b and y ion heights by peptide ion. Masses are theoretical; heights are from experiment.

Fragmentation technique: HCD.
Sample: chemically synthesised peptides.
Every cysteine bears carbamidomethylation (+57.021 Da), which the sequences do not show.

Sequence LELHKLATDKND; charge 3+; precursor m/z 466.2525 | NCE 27
```
	134.045(0.78) <y1>
	243.134(0.43) <b2>
	248.088(0.09) <y2>
	367.732(0.10) <b6²⁺>
	376.183(0.06) <y3>
	403.250(0.11) <b7²⁺>
	452.740(0.07) <y8²⁺>
	511.287(0.10) <b9²⁺>
	521.270(0.35) <y9²⁺>
	575.335(0.11) <b10²⁺>
	577.812(1.00) <y10²⁺>
	592.257(0.13) <y5>
	621.372(0.08) <b5>
	642.333(0.50) <y11²⁺>
	663.294(0.14) <y6>
	776.378(0.09) <y7>
	904.473(0.09) <y8>
```

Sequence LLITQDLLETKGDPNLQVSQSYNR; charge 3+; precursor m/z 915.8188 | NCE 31
```
	175.119(0.12) <y1>
	227.175(1.00) <b2>
	289.162(0.04) <y2>
	340.259(0.12) <b3>
	441.307(0.07) <b4>
	452.225(0.07) <y3>
	539.257(0.17) <y4>
	653.331(0.09) <y11²⁺>
	667.316(0.07) <y5>
	684.393(0.12) <b6>
	754.348(0.66) <y6>
	797.477(0.04) <b7>
	803.403(0.11) <y14²⁺>
	826.449(0.06) <b15²⁺>
	853.416(0.43) <y7>
	853.926(0.19) <y15²⁺>
	918.448(0.15) <y16²⁺>
	974.990(0.18) <y17²⁺>
	981.475(0.38) <y8>
	1031.532(0.17) <y18²⁺>
	1089.045(0.20) <y19²⁺>
	1094.559(0.12) <y9>
	1104.099(0.13) <b20²⁺>
	1153.075(0.14) <y20²⁺>
	1203.598(0.31) <y21²⁺>
	1260.141(0.16) <y22²⁺>
	1305.655(0.53) <y11>
	1440.794(0.09) <b13>
	1477.703(0.21) <y13>
```

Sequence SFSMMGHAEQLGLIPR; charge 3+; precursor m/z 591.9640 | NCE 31
```
	175.119(0.29) <y1>
	235.108(0.31) <b2>
	272.172(0.33) <y2>
	322.140(0.14) <b3>
	385.256(0.16) <y3>
	463.277(0.04) <y8²⁺>
	498.340(0.15) <y4>
	553.723(0.02) <b10²⁺>
	555.361(0.75) <y5>
	567.325(0.20) <y10²⁺>
	595.836(0.18) <y11²⁺>
	661.356(0.29) <y12²⁺>
	668.445(0.25) <y6>
	726.876(0.17) <y13²⁺>
	770.392(1.00) <y14²⁺>
	796.504(0.15) <y7>
	843.926(0.04) <y15²⁺>
	925.547(0.26) <y8>
	978.381(0.04) <b9>
	996.584(0.40) <y9>
	1106.439(0.10) <b10>
	1133.643(0.02) <y10>
	1190.664(0.08) <y11>
```

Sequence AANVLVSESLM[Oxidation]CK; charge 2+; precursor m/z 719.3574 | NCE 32
```
	143.081(0.13) <b2>
	147.113(0.13) <y1>
	257.124(0.97) <b3>
	307.143(0.21) <y2>
	356.193(0.60) <b4>
	454.179(0.24) <y3>
	469.277(0.20) <b5>
	654.295(0.21) <y5>
	783.338(0.20) <y6>
	870.370(0.93) <y7>
	969.438(1.00) <y8>
	1082.522(0.74) <y9>
	1181.590(0.12) <y10>
```

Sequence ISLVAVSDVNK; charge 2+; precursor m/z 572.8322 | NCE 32
```
	147.113(0.44) <y1>
	201.123(0.67) <b2>
	261.156(0.22) <y2>
	314.207(0.21) <b3>
	360.224(0.08) <y3>
	475.251(0.16) <y4>
	562.283(0.27) <y5>
	661.352(0.42) <y6>
	732.389(1.00) <y7>
	831.457(0.47) <y8>
	944.541(0.26) <y9>
	1031.573(0.33) <y10>
```

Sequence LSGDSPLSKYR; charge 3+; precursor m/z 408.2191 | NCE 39
```
	175.119(1.00) <y1>
	201.123(0.29) <b2>
	258.145(0.07) <b3>
	277.158(0.03) <y4²⁺>
	333.700(0.04) <y5²⁺>
	338.182(0.11) <y2>
	382.227(0.27) <y6²⁺>
	425.743(0.10) <y7²⁺>
	466.277(0.11) <y3>
	511.767(0.02) <y9²⁺>
	553.309(0.57) <y4>
	666.393(0.31) <y5>
	763.446(0.47) <y6>
	850.478(0.10) <y7>
```

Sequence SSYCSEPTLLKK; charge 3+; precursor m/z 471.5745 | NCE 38
```
	147.113(0.38) <y1>
	175.071(0.47) <b2>
	194.650(0.01) <y3²⁺>
	251.192(0.02) <y4²⁺>
	275.208(0.75) <y2>
	301.715(0.01) <y5²⁺>
	338.135(0.09) <b3>
	350.242(0.34) <y6²⁺>
	388.292(0.48) <y3>
	458.279(0.01) <y8²⁺>
	498.165(0.04) <b4>
	501.376(0.36) <y4>
	538.294(0.12) <y9²⁺>
	585.197(0.01) <b5>
	602.424(0.34) <y5>
	619.826(0.01) <y10²⁺>
	699.476(1.00) <y6>
	828.519(0.10) <y7>
	915.551(0.30) <y8>
	1075.582(0.11) <y9>
```